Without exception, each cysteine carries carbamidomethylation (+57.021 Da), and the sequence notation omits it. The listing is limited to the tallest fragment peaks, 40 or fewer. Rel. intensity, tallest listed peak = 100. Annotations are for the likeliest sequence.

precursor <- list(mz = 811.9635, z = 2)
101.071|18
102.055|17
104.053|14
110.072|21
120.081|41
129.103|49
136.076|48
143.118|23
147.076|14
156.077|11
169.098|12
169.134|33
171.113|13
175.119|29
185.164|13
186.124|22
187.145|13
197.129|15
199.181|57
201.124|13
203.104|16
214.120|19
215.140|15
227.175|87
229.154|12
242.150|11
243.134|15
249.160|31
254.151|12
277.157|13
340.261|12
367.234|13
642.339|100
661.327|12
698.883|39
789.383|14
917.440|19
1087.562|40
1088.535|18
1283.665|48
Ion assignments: [(175.119, "y_1"), (661.327, "y_6"), (789.383, "y_7"), (917.440, "y_8"), (1087.562, "y_10"), (1283.665, "y_12"), (642.339, "y_12^2"), (698.883, "y_13^2"), (227.175, "b_2"), (340.261, "b_3"), (199.181, "a_2"), (143.118, "int GL-CO"), (169.134, "int PV-CO"), (171.113, "int GL"), (186.124, "int NV-CO"), (197.129, "int PV"), (214.120, "int NV"), (242.150, "int LQ"), (254.151, "int PVG"), (367.234, "int LPVG"), (101.071, "Q immonium"), (102.055, "E immonium")]
Candidate: LILPVGLQQESGNVR
Certainty: 99%
Next best: nothing close
Modified residues: none
Formula: C71H123N21O22
Theoretical neutral mass: 1621.9152 Da
Matched intensity: 64%
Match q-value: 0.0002
Observed mass: 1621.912 Da

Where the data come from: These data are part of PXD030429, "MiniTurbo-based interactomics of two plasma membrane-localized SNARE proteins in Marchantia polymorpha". The origin of the sample is Marchantia polymorpha. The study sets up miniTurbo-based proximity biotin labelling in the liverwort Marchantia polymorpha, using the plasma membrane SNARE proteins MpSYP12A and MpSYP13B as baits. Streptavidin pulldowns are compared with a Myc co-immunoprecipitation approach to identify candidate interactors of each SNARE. Proteins were subjected to digestion with trypsin. MS instrument: Q Exactive | fragmentation: HCD.